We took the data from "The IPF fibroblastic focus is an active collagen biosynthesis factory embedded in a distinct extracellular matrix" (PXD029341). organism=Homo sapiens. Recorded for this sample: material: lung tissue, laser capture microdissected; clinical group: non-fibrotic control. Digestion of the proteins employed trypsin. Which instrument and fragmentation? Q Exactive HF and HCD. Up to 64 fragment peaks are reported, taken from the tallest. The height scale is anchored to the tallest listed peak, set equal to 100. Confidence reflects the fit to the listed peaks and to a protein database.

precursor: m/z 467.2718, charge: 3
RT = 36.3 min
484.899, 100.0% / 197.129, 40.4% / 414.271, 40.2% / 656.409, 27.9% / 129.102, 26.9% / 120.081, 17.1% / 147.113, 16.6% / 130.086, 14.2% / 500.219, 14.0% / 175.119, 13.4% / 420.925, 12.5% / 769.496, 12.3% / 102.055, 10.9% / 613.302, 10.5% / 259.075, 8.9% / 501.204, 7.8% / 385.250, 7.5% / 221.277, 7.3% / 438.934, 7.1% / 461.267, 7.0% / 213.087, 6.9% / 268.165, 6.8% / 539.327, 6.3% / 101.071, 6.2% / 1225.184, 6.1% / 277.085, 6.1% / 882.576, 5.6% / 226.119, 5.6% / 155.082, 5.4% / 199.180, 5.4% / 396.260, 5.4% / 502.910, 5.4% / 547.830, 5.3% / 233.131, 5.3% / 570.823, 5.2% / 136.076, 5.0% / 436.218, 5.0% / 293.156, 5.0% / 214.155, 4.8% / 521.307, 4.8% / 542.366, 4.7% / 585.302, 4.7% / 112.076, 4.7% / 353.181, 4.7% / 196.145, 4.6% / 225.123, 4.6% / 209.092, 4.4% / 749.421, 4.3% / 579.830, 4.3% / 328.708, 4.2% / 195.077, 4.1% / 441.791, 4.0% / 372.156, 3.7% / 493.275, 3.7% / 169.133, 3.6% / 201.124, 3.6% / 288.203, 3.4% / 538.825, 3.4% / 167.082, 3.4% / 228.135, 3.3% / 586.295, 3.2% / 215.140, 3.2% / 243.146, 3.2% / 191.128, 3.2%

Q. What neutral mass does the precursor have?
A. 1398.794 Da; that is (m/z − 1.00728) times 3.

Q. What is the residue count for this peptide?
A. 12 residues.

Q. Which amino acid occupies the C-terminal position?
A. Lysine, written K.

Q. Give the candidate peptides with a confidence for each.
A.
1. QLEM[+15.9949]ILNKPGLK	99%

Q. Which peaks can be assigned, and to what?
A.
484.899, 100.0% [?] / 197.129, 40.4% [?] / 414.271, 40.2% [y(4)+] / 656.409, 27.9% [y(6)+] / 129.102, 26.9% [y(1)-H2O+] / 120.081, 17.1% [?] / 147.113, 16.6% [y(1)+] / 130.086, 14.2% [y(1)-NH3+] / 500.219, 14.0% [b(4)-H2O+] / 175.119, 13.4% [?] / 420.925, 12.5% [?] / 769.496, 12.3% [y(7)+] / 102.055, 10.9% [imm(E)] / 613.302, 10.5% [b(5)-H2O+] / 259.075, 8.9% [?] / 501.204, 7.8% [b(4)-NH3+] / 385.250, 7.5% [y(7)++] / 221.277, 7.3% [?] / 438.934, 7.1% [?] / 461.267, 7.0% [prec-H2O+++] / 213.087, 6.9% [?] / 268.165, 6.8% [PGL internal] / 539.327, 6.3% [?] / 101.071, 6.2% [a(1)+] / 1225.184, 6.1% [?] / 277.085, 6.1% [?] / 882.576, 5.6% [y(8)+] / 226.119, 5.6% [?] / 155.082, 5.4% [?] / 199.180, 5.4% [?] / 396.260, 5.4% [y(4)-H2O+] / 502.910, 5.4% [?] / 547.830, 5.3% [y(10)-CH4SO++] / 233.131, 5.3% [?] / 570.823, 5.2% [y(10)-H2O++] / 136.076, 5.0% [?] / 436.218, 5.0% [?] / 293.156, 5.0% [?] / 214.155, 4.8% [a(2)+] / 521.307, 4.8% [?] / 542.366, 4.7% [y(5)+] / 585.302, 4.7% [?] / 112.076, 4.7% [?] / 353.181, 4.7% [b(3)-H2O+] / 196.145, 4.6% [?] / 225.123, 4.6% [b(2)-NH3+] / 209.092, 4.4% [?] / 749.421, 4.3% [?] / 579.830, 4.3% [y(10)++] / 328.708, 4.2% [y(6)++] / 195.077, 4.1% [?] / 441.791, 4.0% [y(8)++] / 372.156, 3.7% [?] / 493.275, 3.7% [?] / 169.133, 3.6% [?] / 201.124, 3.6% [?] / 288.203, 3.4% [?] / 538.825, 3.4% [?] / 167.082, 3.4% [?] / 228.135, 3.3% [?] / 586.295, 3.2% [?] / 215.140, 3.2% [?] / 243.146, 3.2% [?] / 191.128, 3.2% [?]

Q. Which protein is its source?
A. Aldo-keto reductase family 1 member C1 (AKR1C1, Q04828), residues 172 to 183 (other genes whose proteins hold it: 2).

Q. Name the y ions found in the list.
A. y1, y4, y5, y6, y7, y8 and y10.

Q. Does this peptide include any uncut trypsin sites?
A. No site was missed.